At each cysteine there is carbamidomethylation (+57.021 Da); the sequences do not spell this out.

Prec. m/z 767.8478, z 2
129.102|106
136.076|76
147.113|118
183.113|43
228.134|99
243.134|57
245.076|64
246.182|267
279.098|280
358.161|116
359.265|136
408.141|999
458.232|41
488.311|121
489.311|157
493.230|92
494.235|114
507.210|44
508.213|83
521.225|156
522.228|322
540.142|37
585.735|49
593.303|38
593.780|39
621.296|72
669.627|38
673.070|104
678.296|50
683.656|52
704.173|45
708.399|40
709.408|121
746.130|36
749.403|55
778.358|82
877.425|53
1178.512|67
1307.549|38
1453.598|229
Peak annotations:
ion	m/z
y1	147.113
y7	778.358
y8	877.425
y11	1178.512
y12	1307.549
b2	228.134
y1-H2O	129.102
ID: LNEGDEVDTSAEQK (strong, 90%)
Mods: none | Molecular formula: C61H99N17O29 | Calculated monoisotopic mass: 1533.6795 Da | Bond coverage: 5 of 13 | Source protein: DNA-dependent RNA polymerases, putative (Tb11.01.0625, Q384D9) | Position in protein: 19-32 | Measured neutral mass: 1533.681 Da

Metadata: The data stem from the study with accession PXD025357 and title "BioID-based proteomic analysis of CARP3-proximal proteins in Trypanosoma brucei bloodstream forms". Origin (species): Trypanosoma brucei. Recorded for this sample: material: cells; time: bloodstream form. Proteolysis was carried out with trypsin. Spectrometer: Q Exactive. Fragments with a clear isotope pattern were recalculated as singly charged ions.